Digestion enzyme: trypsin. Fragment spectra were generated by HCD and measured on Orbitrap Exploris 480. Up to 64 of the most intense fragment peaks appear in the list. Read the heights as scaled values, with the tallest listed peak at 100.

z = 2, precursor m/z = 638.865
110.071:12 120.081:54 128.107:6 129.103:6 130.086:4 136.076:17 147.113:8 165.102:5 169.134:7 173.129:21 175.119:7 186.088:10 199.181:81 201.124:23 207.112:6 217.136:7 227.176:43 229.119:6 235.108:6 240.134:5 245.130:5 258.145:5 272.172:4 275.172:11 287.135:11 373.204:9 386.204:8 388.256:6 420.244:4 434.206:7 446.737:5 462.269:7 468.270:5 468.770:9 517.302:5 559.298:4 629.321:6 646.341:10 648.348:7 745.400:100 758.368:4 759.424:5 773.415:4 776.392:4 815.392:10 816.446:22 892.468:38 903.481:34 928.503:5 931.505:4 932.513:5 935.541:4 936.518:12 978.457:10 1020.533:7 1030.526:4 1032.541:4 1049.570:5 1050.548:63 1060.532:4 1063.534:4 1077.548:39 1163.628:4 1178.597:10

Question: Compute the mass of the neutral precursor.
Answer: Multiplying (m/z − 1.00728) by 2 gives a neutral mass of 1275.715 Da.

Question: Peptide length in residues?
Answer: Its length is 11 residues.

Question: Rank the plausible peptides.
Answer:
1. LIFSGIEEIQK (99%)

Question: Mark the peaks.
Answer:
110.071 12 unassigned
120.081 54 immonium F
128.107 6 unassigned
129.103 6 y1-H2O
130.086 4 y1-NH3
136.076 17 unassigned
147.113 8 y1
165.102 5 unassigned
169.134 7 unassigned
173.129 21 unassigned
175.119 7 unassigned
186.088 10 unassigned
199.181 81 a2
201.124 23 unassigned
207.112 6 internal-FS-CO
217.136 7 unassigned
227.176 43 b2
229.119 6 unassigned
235.108 6 internal-FS
240.134 5 unassigned
245.130 5 unassigned
258.145 5 y2-NH3
272.172 4 unassigned
275.172 11 y2
287.135 11 unassigned
373.204 9 unassigned
386.204 8 unassigned
388.256 6 y3
420.244 4 unassigned
434.206 7 unassigned
446.737 5 unassigned
462.269 7 unassigned
468.270 5 unassigned
468.770 9 unassigned
517.302 5 y4
559.298 4 unassigned
629.321 6 y5-NH3
646.341 10 y5
648.348 7 unassigned
745.400 100 unassigned
758.368 4 unassigned
759.424 5 y6
773.415 4 unassigned
776.392 4 unassigned
815.392 10 unassigned
816.446 22 y7
892.468 38 unassigned
903.481 34 y8
928.503 5 unassigned
931.505 4 unassigned
932.513 5 unassigned
935.541 4 unassigned
936.518 12 unassigned
978.457 10 unassigned
1020.533 7 unassigned
1030.526 4 unassigned
1032.541 4 y9-H2O
1049.570 5 unassigned
1050.548 63 y9
1060.532 4 unassigned
1063.534 4 unassigned
1077.548 39 unassigned
1163.628 4 y10
1178.597 10 unassigned